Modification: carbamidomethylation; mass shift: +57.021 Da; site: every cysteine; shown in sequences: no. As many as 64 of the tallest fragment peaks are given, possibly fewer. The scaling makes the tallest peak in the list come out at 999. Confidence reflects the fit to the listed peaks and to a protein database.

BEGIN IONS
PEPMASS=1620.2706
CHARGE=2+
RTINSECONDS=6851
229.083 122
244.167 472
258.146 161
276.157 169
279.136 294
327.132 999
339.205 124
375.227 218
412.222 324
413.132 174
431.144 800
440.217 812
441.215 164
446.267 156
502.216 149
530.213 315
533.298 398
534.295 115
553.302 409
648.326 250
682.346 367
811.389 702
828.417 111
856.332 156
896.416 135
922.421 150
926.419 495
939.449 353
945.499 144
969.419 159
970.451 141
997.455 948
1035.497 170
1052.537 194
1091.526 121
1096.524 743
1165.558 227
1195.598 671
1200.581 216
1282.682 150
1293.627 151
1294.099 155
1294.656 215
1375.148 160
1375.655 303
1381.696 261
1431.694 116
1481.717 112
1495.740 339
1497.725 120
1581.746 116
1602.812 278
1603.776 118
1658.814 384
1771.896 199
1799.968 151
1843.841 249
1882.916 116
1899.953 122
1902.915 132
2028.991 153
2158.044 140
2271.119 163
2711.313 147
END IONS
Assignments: {"y2": 276.157, "y3": 375.227, "y4": 446.267, "y5": 533.298, "y6": 648.326, "y7": 811.389, "y8": 926.419, "y9": 997.455, "y10": 1096.524, "y11": 1195.598, "y12": 1294.656, "y13": 1381.696, "y14": 1495.740, "y15": 1658.814, "y16": 1771.896, "y17": 1899.953, "y18": 2028.991, "y19": 2158.044, "y20": 2271.119, "b2": 229.083, "b4": 431.144, "b5": 530.213, "b8": 856.332, "b9": 969.419, "b14": 1581.746, "y2-H2O": 258.146, "y17-NH3": 1882.916, "y27-NH3 2+": 1497.725, "b4-H2O": 413.132, "a5": 502.216, "internal-PND": 327.132, "internal-PNDI": 440.217, "internal-PNDIL": 553.302, "internal-PNDILE": 682.346}
Match: (ac)-ADSDVPNDILEEQLYNSVVVADYDSAVEK
Est. probability: 99%
Not ruled out: none close
PTMs: acetylation on the N-terminus
Theoretical neutral mass: 3238.5041 Da
Precursor error: +6.9 ppm
Matched intensity: 67%
Backbone bonds with an ion: 23 of 28
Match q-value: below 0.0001
Neutral mass: 3238.527 Da

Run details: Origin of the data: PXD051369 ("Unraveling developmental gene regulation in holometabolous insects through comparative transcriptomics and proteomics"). Origin (species): Bombyx mori. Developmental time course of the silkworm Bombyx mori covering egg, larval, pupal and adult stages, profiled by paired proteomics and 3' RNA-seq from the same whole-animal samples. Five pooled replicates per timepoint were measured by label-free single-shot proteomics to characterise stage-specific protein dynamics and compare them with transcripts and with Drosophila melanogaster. Recorded for this sample: material: whole animal; time: egg, freshly laid (white); stage: egg. For digestion, trypsin was used. Run on Orbitrap Exploris 480, fragmented with HCD.